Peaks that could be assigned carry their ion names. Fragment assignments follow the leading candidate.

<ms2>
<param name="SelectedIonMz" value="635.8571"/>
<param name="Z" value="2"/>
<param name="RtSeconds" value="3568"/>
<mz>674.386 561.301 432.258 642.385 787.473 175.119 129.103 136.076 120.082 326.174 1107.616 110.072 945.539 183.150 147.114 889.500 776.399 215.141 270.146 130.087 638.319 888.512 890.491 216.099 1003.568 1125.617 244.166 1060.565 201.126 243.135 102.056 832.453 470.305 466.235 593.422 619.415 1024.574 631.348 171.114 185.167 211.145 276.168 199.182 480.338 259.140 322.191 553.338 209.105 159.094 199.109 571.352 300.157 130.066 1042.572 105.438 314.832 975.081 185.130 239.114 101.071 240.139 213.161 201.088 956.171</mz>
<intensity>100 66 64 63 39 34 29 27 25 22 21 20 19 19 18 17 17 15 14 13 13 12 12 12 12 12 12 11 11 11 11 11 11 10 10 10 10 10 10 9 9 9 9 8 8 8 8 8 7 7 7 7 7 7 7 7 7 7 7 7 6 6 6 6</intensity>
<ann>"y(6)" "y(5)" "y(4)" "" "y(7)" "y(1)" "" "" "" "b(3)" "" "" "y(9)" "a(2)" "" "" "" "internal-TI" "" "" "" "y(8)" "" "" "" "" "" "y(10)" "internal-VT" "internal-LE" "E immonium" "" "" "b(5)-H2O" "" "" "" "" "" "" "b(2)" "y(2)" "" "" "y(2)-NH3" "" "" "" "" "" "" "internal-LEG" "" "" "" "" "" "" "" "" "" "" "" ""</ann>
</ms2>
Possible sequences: {"PLDGTILEGVTR": "high"}
Modifications: none
Elemental formula: C55H95N15O19
Precursor error: +5.3 ppm
Share of listed intensity explained: 46%
Bond coverage: 9 of 11
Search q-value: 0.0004
Measured neutral mass: 1269.700 Da
Cleavage: one end was not made by the enzyme

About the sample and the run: The specimen is from Saccharomyces cerevisiae. Sample conditions: material: mitochondria; genotype: fmp40 deletion; method: Orbitrap Exploris 480, DDA positive mode. The digestion used trypsin. Peptides were fragmented with HCD.